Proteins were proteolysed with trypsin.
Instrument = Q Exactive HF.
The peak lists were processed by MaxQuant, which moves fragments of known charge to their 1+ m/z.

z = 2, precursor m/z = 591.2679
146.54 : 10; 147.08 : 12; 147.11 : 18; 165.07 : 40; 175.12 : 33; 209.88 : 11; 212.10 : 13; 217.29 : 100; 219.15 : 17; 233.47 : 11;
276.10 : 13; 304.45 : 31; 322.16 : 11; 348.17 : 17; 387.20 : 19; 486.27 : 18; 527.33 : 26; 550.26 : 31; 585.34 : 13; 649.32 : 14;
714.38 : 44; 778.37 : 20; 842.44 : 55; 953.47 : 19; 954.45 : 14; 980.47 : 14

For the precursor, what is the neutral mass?
That works out to 1180.521 Da: (m/z − 1.00728) × 2.

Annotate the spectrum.
175.12 -> y1; 212.10 -> b2-CH4SO; 276.10 -> b2; 322.16 -> y2; 387.20 -> y3-CH4SO; 486.27 -> y4-CH4SO; 550.26 -> y4; 585.34 -> y5-CH4SO; 649.32 -> y5; 714.38 -> y6-CH4SO; 778.37 -> y6; 842.44 -> y7-CH4SO

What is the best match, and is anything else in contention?
M[Oxidation]QQEVVEM[Oxidation]R (99%)

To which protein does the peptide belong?
Targeting protein for Xklp2 (TPX2, Q9ULW0), residues 221 to 229.